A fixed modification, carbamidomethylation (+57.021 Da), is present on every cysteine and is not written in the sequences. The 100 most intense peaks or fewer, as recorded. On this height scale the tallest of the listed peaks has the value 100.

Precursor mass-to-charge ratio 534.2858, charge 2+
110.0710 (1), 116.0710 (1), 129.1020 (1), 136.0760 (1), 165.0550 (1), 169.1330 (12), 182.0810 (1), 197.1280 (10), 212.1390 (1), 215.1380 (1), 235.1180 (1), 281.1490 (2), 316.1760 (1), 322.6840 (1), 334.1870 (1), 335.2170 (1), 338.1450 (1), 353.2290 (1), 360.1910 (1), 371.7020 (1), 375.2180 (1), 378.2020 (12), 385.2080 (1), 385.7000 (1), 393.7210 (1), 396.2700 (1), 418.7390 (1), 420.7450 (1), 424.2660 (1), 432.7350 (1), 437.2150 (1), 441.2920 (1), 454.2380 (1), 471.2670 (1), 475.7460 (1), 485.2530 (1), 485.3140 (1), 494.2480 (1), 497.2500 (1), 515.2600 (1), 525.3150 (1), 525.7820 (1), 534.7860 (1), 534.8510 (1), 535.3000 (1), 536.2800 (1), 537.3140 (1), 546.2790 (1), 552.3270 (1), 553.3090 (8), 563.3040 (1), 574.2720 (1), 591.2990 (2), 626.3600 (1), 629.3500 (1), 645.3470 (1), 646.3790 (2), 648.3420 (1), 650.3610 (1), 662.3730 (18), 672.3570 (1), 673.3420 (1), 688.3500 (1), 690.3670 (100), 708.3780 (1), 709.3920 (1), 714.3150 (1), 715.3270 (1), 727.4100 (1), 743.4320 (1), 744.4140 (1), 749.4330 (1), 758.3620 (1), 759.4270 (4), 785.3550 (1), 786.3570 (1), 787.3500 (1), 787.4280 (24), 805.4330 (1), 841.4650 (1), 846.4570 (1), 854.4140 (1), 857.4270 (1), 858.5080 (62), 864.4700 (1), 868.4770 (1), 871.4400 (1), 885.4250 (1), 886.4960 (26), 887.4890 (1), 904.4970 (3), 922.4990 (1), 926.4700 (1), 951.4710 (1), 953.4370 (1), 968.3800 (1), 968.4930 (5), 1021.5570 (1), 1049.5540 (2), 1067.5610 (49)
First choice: VPRAEHPVY, probability 99%
Mods: none
Chemical formula: C49H74N14O13
Monoisotopic mass: 1066.5560 Da
Intensity explained: 70%
Bonds covered: 8 of 8
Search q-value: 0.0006
From protein: DNA topoisomerase 2-binding protein 1 (TOPBP1, Q92547)
Protein positions: 94-102
Stretches of unproven order: none
Annotation: 690.3670 b6; 1067.5610 precursor; 886.4960 b8; 662.3730 a6; 169.1330 a2; 378.2020 y3; 197.1280 b2; 553.3090 b5; 968.4930 y8; 281.1490 y2; 591.2990 int(PRAEH); 673.3420 b6-NH3; 951.4710 y8-NH3; 672.3570 b6-H2O; 525.3150 a5; 182.0810 y1; 110.0710 Imm-H; 688.3500 int(PRAEHP); 353.2290 b3; 497.2500 y4-H2O; 871.4400 y7; 868.4770 b8-H2O; 235.1180 int(HP); 136.0760 Imm-Y; 515.2600 y4; 424.2660 b4; 385.7000 b7-NH3++; 385.2080 b7-H2O++; 360.1910 y3-H2O; 454.2380 int(PRAE); 854.4140 y7-NH3; 536.2800 b5-NH3; 334.1870 int(HPV); 494.2480 int(RAEH); 396.2700 a4; 335.2170 b3-H2O; 338.1450 int(AEH); 475.7460 y8-H2O++

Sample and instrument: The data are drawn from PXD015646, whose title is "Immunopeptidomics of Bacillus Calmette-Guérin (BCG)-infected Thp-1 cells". The sample: organism: Homo sapiens infected with Mycobacterium bovis BCG; strain: THP-1; material: macrophage-like cells (PMA-differentiated); treatment: infection with BCG-GFP; extract: HLA class I-bound peptides (W6/32 immunoprecipitation); fraction: pooled even HPLC fractions. The peptides under study were measured in the absence of a protease digestion step. Spectra from Orbitrap Fusion Lumos.